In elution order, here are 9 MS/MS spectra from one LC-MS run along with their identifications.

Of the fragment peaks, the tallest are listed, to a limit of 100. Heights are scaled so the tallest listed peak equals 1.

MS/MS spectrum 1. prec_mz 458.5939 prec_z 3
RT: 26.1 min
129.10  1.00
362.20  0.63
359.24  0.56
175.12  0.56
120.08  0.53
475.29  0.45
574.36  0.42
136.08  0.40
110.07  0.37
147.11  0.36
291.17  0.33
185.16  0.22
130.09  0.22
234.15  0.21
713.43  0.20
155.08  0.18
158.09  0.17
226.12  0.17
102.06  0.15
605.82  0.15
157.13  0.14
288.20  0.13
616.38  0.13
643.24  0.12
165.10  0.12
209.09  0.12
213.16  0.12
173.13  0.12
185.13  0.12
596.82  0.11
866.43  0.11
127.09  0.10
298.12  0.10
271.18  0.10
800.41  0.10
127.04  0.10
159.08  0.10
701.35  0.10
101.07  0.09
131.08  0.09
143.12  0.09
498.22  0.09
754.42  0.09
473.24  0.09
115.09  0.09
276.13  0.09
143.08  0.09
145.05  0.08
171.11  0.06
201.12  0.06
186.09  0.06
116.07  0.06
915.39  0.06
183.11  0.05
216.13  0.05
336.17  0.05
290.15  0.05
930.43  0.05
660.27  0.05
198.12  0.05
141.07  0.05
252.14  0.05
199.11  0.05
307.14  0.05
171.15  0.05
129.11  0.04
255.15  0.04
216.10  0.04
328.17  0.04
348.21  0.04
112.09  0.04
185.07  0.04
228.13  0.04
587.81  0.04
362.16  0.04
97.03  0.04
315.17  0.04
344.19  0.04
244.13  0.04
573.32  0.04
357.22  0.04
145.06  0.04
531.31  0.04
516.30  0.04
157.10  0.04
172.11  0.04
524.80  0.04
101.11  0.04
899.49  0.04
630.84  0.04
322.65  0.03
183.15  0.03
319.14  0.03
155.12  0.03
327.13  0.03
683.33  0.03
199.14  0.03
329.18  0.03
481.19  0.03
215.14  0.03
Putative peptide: IDKEGSAVVIAGSK
Match confidence: 99%
Competing matches: none
Mods: none | Precursor mass error: +2.7 ppm | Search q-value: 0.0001 | Protein match: protein disulfide-isomerase (PANT1444_LOCUS1381, A0A7S0DY73)
Peak labels: 147.11 is y1 +K, 234.15 is y2 +S, 291.17 is y3 +G, 362.20 is y4 +A, 475.29 is y5 +I, 574.36 is y6 +V, 573.32 is y12++, 630.84 is y13++ +D, 357.22 is b3 +IDK, 701.35 is b7, 800.41 is b8 +V, 899.49 is b9 +V, 129.10 is y1-H2O, 130.09 is y1-NH3, 216.13 is y2-H2O, 344.19 is y4-H2O, 307.14 is b6-NH3++, 683.33 is b7-H2O, 605.82 is b13-NH3++, 201.12 is a2, 216.10 is int. GSA, 315.17 is int. KEG, 329.18 is int. IAGS, 101.11 is imm(K), 102.06 is imm(E)

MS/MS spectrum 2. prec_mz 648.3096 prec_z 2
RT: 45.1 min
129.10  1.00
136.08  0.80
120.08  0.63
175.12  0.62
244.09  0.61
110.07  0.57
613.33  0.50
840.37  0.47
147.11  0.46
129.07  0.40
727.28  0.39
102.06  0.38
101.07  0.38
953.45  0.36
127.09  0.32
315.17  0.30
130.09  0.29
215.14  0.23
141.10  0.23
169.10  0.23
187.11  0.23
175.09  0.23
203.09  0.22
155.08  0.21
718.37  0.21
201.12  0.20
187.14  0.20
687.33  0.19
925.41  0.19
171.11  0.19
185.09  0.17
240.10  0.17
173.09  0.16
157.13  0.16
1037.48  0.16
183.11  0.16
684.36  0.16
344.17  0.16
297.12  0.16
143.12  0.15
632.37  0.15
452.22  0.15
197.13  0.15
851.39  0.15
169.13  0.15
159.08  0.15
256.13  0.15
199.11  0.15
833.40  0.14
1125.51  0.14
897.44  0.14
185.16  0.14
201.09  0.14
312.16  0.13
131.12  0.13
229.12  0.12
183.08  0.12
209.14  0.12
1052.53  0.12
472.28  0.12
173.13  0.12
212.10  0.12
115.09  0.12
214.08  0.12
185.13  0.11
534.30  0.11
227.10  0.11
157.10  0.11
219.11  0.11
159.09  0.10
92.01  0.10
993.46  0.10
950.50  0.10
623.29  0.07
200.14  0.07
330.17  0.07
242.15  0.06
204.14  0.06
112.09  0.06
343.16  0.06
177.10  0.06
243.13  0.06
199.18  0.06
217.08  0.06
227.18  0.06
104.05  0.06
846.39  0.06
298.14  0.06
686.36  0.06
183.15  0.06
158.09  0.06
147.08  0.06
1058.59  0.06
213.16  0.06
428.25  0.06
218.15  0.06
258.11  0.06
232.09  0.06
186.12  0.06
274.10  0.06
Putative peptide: AGDVLLC(cam)DNYR
Match confidence: 99%
Competing matches: none
Mods: carbamidomethylation on C7 | Precursor mass error: +5.4 ppm | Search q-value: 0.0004 | Protein match: TauD/TfdA-like domain-containing protein (PANT1444_LOCUS11470, A0A7S0ER57)
Peak labels: 175.12 is y1 +R, 452.22 is y3 +NY, 727.28 is y5 +C(cam)D, 840.37 is y6 +L, 953.45 is y7 +L, 1052.53 is y8 +V, 129.07 is b2 +AG, 244.09 is b3 +D, 343.16 is b4 +V, 158.09 is y1-NH3, 101.07 is a2, 315.17 is a4, 112.09 is imm(R-NH3), 136.08 is imm(Y)

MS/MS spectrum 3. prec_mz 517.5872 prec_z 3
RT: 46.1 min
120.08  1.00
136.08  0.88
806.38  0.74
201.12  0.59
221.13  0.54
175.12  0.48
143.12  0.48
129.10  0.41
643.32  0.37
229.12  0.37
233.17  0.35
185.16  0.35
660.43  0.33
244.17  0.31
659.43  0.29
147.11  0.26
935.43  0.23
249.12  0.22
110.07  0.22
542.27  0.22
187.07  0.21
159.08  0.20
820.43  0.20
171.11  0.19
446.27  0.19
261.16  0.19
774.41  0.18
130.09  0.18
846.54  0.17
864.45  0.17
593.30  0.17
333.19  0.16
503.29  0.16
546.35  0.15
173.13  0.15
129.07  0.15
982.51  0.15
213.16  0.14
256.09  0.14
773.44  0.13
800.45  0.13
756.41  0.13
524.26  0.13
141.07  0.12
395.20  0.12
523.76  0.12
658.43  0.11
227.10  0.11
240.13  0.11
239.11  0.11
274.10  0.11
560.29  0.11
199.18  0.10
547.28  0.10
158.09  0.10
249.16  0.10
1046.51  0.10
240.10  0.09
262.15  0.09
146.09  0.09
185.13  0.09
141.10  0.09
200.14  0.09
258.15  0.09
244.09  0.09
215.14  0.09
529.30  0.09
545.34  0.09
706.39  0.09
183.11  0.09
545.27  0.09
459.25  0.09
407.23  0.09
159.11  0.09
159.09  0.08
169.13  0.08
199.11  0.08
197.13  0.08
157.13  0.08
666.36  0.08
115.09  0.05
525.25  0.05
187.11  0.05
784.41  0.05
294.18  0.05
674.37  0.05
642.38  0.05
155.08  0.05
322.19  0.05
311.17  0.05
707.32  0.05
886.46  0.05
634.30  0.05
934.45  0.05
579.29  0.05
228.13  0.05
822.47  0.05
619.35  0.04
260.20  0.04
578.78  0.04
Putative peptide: TFQQPEIM(ox)THFR
Match confidence: 99%
Competing matches: none
Mods: oxidation on M8 | Precursor mass error: +3.2 ppm | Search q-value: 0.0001 | Protein match: CobW/HypB/UreG nucleotide-binding domain-containing protein (PANT1444_LOCUS3767, A0A7S0HD81)
Peak labels: 175.12 is y1 +R, 322.19 is y2 +F, 459.25 is y3 +H, 560.29 is y4 +T, 1046.51 is y8, 523.76 is y8++, 249.12 is b2 +TF, 158.09 is y1-NH3, 982.51 is y8-CH4SO, 578.78 is y9-H2O++, 221.13 is a2, 110.07 is imm(H), 120.08 is imm(F), 524.26 is y8++ M+1, 579.29 is y9-H2O++ M+1

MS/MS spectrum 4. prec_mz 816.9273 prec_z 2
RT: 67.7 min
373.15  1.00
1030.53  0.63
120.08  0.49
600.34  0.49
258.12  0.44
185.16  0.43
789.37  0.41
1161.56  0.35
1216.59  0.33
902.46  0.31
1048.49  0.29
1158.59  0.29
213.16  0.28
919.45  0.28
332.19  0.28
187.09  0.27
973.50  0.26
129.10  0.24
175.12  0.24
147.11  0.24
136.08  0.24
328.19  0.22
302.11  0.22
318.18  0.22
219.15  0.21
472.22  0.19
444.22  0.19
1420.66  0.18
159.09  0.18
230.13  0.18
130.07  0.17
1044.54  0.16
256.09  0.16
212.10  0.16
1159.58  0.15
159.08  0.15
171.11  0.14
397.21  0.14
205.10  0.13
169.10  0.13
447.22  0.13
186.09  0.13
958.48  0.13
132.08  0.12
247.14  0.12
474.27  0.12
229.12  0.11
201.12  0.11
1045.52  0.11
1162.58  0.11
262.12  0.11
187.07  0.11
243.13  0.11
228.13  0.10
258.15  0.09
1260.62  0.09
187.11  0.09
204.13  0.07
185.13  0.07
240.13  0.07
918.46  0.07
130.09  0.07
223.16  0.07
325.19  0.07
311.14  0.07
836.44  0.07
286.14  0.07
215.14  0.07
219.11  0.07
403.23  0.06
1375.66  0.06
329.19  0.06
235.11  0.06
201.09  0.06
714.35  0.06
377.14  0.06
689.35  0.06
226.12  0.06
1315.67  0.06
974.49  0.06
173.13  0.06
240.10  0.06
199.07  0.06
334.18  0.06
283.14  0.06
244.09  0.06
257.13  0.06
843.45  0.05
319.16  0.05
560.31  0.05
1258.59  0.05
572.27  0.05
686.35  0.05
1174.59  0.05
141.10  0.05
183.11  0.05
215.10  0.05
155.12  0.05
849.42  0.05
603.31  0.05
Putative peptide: FGLVGEPTVMAGTPTR
Match confidence: 99%
Competing matches: none
Mods: none | Precursor mass error: +3.6 ppm | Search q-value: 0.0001 | Protein match: Gamma-glutamylcyclotransferase (PANT1444_LOCUS1432, A0A7S0DZU1)
Peak labels: 175.12 is y1 +R, 1030.53 is y10, 1216.59 is y12 +GE, 1315.67 is y13 +V, 205.10 is b2 +FG, 318.18 is b3 +L, 474.27 is b5 +VG, 603.31 is b6 +E, 1159.58 is b12, 1260.62 is b13 +T, 187.09 is b2-H2O, 120.08 is imm(F)

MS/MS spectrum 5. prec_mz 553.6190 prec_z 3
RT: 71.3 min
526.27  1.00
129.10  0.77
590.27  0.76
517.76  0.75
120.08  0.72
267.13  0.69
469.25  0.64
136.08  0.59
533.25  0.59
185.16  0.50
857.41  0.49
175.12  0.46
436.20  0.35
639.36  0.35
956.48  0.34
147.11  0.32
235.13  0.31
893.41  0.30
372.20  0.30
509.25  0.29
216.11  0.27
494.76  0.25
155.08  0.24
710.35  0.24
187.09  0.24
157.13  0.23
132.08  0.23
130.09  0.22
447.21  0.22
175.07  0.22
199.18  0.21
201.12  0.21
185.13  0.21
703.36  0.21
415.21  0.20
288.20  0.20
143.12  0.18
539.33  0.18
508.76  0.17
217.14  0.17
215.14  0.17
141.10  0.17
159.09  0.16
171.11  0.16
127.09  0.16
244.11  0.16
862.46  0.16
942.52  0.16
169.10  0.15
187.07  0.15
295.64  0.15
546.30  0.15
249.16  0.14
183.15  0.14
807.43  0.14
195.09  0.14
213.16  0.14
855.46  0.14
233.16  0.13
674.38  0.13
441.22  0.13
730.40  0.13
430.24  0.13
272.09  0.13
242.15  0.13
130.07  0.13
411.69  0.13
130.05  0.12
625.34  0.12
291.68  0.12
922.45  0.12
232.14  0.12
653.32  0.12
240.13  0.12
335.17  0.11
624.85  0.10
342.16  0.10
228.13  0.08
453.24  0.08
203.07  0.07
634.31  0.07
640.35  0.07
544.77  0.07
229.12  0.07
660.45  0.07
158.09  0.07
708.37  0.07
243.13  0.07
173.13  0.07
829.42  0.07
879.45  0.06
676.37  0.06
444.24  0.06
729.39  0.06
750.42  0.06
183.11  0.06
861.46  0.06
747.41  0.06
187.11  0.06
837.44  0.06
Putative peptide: DSSLIHGFVLGPGM(ox)GR
Match confidence: 99%
Competing matches: none
Mods: oxidation on M14 | Precursor mass error: +6.3 ppm | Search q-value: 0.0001
Peak labels: 175.12 is y1 +R, 232.14 is y2 +G, 436.20 is y4 +GM(ox), 533.25 is y5 +P, 267.13 is y5++, 590.27 is y6 +G, 295.64 is y6++, 703.36 is y7 +L, 203.07 is b2 +DS, 653.32 is b6, 710.35 is b7 +G, 857.41 is b8 +F, 956.48 is b9 +V, 158.09 is y1-NH3, 372.20 is y4-CH4SO, 469.25 is y5-CH4SO, 235.13 is y5-CH4SO++, 526.27 is y6-CH4SO, 639.36 is y7-CH4SO, 942.52 is y10-CH4SO, 272.09 is b3-H2O, 175.07 is a2, 829.42 is a8, 342.16 is int. HGF, 441.22 is int. HGFV, 120.08 is imm(F)

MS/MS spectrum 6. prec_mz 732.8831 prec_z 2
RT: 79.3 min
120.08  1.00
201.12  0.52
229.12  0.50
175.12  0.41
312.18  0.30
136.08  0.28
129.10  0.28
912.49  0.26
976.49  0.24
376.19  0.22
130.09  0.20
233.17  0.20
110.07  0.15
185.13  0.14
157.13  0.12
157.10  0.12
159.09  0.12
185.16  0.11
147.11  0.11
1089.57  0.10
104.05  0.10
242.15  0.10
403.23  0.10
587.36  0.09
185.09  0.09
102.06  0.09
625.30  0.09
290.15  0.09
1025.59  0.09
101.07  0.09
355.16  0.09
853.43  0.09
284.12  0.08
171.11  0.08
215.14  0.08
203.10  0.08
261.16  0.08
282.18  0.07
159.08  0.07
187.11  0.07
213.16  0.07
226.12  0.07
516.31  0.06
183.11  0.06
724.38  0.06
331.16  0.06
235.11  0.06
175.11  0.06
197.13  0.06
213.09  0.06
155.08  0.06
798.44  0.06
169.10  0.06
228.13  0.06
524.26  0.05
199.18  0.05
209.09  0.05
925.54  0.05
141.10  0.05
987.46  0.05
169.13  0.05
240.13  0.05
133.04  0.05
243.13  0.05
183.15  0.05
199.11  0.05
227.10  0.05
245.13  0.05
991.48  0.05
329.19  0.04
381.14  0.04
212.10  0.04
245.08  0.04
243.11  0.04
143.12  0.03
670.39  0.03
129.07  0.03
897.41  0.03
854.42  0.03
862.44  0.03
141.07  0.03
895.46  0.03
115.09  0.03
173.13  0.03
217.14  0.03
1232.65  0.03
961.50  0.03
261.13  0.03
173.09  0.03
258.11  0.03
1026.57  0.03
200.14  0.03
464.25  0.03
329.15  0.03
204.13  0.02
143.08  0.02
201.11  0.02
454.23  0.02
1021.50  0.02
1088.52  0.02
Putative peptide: DLFINQM(ox)ALLDR
Match confidence: 99%
Competing matches: none
Mods: oxidation on M7 | Precursor mass error: +5.0 ppm | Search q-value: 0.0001 | Protein match: CobN/magnesium chelatase domain-containing protein (PANT1444_LOCUS16358, A0A7S0F2E2)
Peak labels: 175.12 is y1 +R, 290.15 is y2 +D, 403.23 is y3 +L, 516.31 is y4 +L, 587.36 is y5 +A, 862.44 is y7 +QM(ox), 976.49 is y8 +N, 1089.57 is y9 +I, 229.12 is b2 +DL, 376.19 is b3 +F, 670.39 is y6-CH4SO, 912.49 is y8-CH4SO, 201.12 is a2, 101.07 is imm(Q), 104.05 is imm(M), 120.08 is imm(F)

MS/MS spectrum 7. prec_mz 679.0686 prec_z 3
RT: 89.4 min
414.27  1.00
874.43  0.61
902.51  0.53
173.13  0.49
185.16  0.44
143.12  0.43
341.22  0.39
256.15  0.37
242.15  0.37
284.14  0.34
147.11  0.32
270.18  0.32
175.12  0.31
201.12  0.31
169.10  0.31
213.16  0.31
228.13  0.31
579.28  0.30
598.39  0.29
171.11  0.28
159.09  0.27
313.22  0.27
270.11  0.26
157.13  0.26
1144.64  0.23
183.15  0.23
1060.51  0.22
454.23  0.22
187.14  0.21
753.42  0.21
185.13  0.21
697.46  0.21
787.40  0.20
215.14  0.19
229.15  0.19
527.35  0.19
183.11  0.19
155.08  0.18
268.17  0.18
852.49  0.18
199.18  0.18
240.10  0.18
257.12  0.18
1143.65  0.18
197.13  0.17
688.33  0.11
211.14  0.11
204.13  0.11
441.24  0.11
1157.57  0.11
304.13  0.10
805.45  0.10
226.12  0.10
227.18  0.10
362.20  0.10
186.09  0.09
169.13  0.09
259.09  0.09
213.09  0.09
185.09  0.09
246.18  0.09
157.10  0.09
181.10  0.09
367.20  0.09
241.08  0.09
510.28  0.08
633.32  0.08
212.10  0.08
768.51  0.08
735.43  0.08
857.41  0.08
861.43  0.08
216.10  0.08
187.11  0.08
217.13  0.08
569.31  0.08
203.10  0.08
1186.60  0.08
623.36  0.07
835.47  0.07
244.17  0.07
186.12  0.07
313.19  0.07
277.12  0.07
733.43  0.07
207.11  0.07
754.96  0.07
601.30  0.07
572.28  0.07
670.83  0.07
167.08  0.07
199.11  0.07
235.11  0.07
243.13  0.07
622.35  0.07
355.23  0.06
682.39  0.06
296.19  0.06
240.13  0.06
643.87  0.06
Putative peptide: ALQQQLAVLSTNAVAIPAVK
Match confidence: 99%
Competing matches: none
Mods: none | Precursor mass error: +0.1 ppm | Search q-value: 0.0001 | Protein match: Histidinol dehydrogenase (PANT1444_LOCUS15203, A0A7S0F0K3)
Peak labels: 147.11 is y1 +K, 246.18 is y2 +V, 414.27 is y4 +PA, 527.35 is y5 +I, 598.39 is y6 +A, 697.46 is y7 +V, 768.51 is y8 +A, 185.13 is b2 +AL, 313.19 is b3 +Q, 441.24 is b4 +Q, 569.31 is b5 +Q, 682.39 is b6 +L, 753.42 is b7 +A, 852.49 is b8 +V, 229.15 is y2-NH3, 835.47 is b8-NH3, 157.13 is a2, 242.15 is int. AVA, 268.17 is int. PAV, 355.23 is int. AVAI

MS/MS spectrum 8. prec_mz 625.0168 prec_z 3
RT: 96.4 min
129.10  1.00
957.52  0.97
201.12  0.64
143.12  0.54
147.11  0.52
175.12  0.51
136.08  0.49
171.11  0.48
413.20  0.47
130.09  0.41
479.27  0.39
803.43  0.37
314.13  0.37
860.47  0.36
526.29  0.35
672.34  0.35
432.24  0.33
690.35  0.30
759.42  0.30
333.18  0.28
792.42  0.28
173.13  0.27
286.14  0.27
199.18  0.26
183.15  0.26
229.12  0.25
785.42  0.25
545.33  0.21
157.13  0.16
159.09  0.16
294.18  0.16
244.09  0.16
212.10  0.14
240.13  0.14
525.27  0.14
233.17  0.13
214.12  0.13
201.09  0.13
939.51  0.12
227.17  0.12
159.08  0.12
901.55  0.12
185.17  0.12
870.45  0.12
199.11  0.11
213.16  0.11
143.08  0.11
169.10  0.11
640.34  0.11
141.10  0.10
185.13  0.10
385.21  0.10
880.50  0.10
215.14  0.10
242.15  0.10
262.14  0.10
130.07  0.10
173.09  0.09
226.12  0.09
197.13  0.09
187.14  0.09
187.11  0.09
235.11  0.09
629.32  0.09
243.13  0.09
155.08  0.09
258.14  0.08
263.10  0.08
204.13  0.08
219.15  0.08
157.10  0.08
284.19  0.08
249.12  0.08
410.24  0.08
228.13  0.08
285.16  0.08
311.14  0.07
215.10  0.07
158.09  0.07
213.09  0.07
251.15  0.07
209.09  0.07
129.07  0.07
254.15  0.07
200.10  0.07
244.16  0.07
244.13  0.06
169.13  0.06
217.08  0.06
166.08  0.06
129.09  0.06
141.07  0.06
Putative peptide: EKGIDFILPTDVIVADK
Match confidence: 99%
Competing matches: none
Mods: none | Precursor mass error: +2.2 ppm | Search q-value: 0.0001 | Protein match: Phosphoglycerate kinase (PANT1444_LOCUS16923, A0A7S0F4H3)
Peak labels: 147.11 is y1 +K, 262.14 is y2 +D, 333.18 is y3 +A, 432.24 is y4 +V, 545.33 is y5 +I, 759.42 is y7 +DV, 860.47 is y8 +T, 957.52 is y9 +P, 479.27 is y9++, 258.14 is b2 +EK, 690.35 is b6, 803.43 is b7 +I, 129.10 is y1-H2O, 130.09 is y1-NH3, 244.13 is y2-H2O, 939.51 is y9-H2O, 240.13 is b2-H2O, 410.24 is b4-H2O, 525.27 is b5-H2O, 672.34 is b6-H2O, 785.42 is b7-H2O, 284.19 is int. IVA, 286.14 is int. GID, 314.13 is int. PTD, 413.20 is int. PTDV, 526.29 is int. PTDVI

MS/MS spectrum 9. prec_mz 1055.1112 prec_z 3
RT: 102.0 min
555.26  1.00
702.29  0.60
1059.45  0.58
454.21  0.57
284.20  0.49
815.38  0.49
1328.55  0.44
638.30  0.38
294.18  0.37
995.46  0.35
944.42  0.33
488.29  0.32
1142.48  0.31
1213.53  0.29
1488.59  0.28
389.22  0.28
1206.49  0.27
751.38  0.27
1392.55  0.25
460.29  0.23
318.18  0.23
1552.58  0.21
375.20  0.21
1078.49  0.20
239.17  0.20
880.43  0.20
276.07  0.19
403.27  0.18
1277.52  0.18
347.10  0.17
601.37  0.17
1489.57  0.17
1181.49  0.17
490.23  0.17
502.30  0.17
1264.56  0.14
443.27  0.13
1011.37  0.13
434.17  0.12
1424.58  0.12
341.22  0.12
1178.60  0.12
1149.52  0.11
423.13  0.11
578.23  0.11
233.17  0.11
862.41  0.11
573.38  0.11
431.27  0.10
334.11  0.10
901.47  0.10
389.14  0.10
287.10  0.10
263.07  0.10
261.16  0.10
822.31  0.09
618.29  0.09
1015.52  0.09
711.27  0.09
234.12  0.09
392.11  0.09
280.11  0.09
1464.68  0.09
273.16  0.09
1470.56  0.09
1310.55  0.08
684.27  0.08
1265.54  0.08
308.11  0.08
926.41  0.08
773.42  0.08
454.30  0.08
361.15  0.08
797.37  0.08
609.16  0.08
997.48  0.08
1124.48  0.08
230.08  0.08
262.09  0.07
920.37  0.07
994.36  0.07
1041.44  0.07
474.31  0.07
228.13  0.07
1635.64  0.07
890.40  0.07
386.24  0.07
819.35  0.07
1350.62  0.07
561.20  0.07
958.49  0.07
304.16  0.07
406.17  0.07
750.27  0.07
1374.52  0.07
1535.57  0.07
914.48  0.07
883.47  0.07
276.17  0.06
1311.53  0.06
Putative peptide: VAIFGLGDQGGYGDNFC(cam)DAM(ox)DELM(ox)TC(cam)FK
Match confidence: 99%
Competing matches: none
Mods: carbamidomethylation on C17, oxidation on M20, oxidation on M24 and carbamidomethylation on C26 | Precursor mass error: +1.2 ppm | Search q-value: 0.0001 | Protein match: Flavodoxin-like domain-containing protein (PANT1444_LOCUS19329, A0A6T7TZC0)
Peak labels: 294.18 is y2 +FK, 454.21 is y3 +C(cam), 555.26 is y4 +T, 702.29 is y5 +M(ox), 815.38 is y6 +L, 944.42 is y7 +E, 1059.45 is y8 +D, 1206.49 is y9 +M(ox), 1277.52 is y10 +A, 1392.55 is y11 +D, 1552.58 is y12 +C(cam), 284.20 is b3 +VAI, 431.27 is b4 +F, 488.29 is b5 +G, 601.37 is b6 +L, 773.42 is b8 +GD, 901.47 is b9 +Q, 1015.52 is b11 +GG, 1464.68 is b15, 276.17 is y2-H2O, 638.30 is y5-CH4SO, 751.38 is y6-CH4SO, 797.37 is y6-H2O, 880.43 is y7-CH4SO, 926.41 is y7-H2O, 1041.44 is y8-H2O, 1142.48 is y9-CH4SO, 1213.53 is y10-CH4SO, 1328.55 is y11-CH4SO, 1635.64 is y13-CH4SO, 1488.59 is y26-NH3++, 883.47 is b9-H2O, 403.27 is a4, 460.29 is a5, 573.38 is a6, 228.13 is int. GLG, 230.08 is int. DN, 233.17 is int. IF-CO, 261.16 is int. IF, 262.09 is int. TC(cam), 263.07 is int. M(ox)D, 276.07 is int. C(cam)D, 280.11 is int. FC(cam)-CO, 287.10 is int. GDN, 308.11 is int. FC(cam), 318.18 is int. IFG, 334.11 is int. DAM(ox), 347.10 is int. C(cam)DA, 375.20 is int. FGLG, 389.22 is int. AIFG, 392.11 is int. M(ox)DE, 406.17 is int. QGGY, 423.13 is int. FC(cam)D, 434.17 is int. GDNF

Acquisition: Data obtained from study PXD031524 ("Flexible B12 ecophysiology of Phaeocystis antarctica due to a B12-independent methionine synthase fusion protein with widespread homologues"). Source species: Phaeocystis antarctica. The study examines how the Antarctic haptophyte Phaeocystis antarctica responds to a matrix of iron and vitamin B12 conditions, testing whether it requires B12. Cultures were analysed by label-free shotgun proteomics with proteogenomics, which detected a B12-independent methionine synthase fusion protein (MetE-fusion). The protease here was trypsin. The peptides were measured on Q Exactive.